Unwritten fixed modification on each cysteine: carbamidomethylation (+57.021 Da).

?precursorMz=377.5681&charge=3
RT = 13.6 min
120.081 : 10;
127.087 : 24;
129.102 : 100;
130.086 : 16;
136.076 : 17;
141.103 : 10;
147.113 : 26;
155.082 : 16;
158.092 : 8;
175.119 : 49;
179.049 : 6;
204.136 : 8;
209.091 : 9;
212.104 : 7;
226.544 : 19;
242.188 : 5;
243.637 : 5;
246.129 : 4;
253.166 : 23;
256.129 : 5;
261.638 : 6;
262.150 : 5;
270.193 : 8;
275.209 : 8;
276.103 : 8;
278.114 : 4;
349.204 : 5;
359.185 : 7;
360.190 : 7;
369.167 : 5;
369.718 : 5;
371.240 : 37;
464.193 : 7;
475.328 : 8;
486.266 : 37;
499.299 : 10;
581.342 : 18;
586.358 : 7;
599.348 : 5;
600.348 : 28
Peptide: KINATQSLKK (0.90)
Elemental formula: C49H91N15O15
Monoisotopic mass: 1129.6819 Da
Share of listed intensity explained: 28%
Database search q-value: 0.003
Order not shown by the fragments: K1-I2, N3-Q6, S7-L8
Peaks accounted for: y(1)+ +K (147.113), y(2)+ +K (275.209), y(4)+ +SL (475.328), b(2)+ +KI (242.188), y(1)-H2O+ (129.102), y(1)-NH3+ (130.086), y(5)-NH3+ (586.358)

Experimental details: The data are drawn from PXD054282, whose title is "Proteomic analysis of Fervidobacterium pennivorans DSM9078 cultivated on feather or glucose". The sample was obtained from Fervidobacterium pennivorans DSM 9078. Conditions of this sample: strain: DSM 9078; genome: CP003260. Peptides were produced with trypsin as the protease. MS instrument: Orbitrap Exploris 480.